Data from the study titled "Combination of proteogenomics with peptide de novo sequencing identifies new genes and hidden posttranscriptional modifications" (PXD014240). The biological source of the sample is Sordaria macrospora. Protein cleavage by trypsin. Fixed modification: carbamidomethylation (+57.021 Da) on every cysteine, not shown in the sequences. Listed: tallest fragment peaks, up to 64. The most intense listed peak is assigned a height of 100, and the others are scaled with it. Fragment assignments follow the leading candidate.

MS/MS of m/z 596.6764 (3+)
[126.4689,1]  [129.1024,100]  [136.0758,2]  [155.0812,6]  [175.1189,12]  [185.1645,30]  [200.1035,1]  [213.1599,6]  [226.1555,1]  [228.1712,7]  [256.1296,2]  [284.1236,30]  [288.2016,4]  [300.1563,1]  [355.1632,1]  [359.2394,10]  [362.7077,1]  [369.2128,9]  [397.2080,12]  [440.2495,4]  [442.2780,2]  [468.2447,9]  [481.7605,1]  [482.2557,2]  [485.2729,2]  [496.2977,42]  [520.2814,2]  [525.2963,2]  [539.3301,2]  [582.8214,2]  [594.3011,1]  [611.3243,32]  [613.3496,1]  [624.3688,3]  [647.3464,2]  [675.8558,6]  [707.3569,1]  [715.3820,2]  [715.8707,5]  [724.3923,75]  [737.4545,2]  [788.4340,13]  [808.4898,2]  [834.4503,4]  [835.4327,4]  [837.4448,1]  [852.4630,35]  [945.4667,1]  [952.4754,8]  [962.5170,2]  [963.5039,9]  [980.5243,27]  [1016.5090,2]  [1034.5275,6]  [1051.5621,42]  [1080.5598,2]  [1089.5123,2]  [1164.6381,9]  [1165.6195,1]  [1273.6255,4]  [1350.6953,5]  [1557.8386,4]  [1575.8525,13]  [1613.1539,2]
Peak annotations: 175.12: y1 +R | 288.20: y2 +I | 359.24: y3 +A | 496.30: y4 +H | 611.32: y5 +D | 362.71: y6++ +I | 852.46: y7 +Q | 980.52: y8 +Q | 1051.56: y9 +A | 1164.64: y10 +I | 582.82: y10++ | 647.35: y11++ +E | 1350.70: y12 +G | 675.86: y12++ | 724.39: y13++ +P | 1575.85: y14 +K | 788.43: y14++ | 213.16: b2 +LV | 624.37: b6 | 737.45: b7 +I | 808.49: b8 +A | 594.30: y5-NH3 | 834.45: y7-H2O | 835.43: y7-NH3 | 962.52: y8-H2O | 963.50: y8-NH3 | 481.76: y8-H2O++ | 482.26: y8-NH3++ | 1034.53: y9-NH3 | 715.87: y13-NH3++ | 1557.84: y14-H2O | 185.16: a2 | 155.08: int PG | 200.10: int AQ | 226.16: int KP | 228.17: int VK | 284.12: int PGE | 300.16: int GEI | 397.21: int PGEI | 468.24: int PGEIA
Best hit: LVKPGEIAQQIDHAIR
Posterior probability: 0.99
Other possibilities: none in contention
PTMs: none | Chemical formula: C79H134N24O23 | Precursor error: +1.1 ppm | Explained intensity: 75% | Backbone bonds with an ion: 14 of 15 | Stretches of unproven order: L1-V2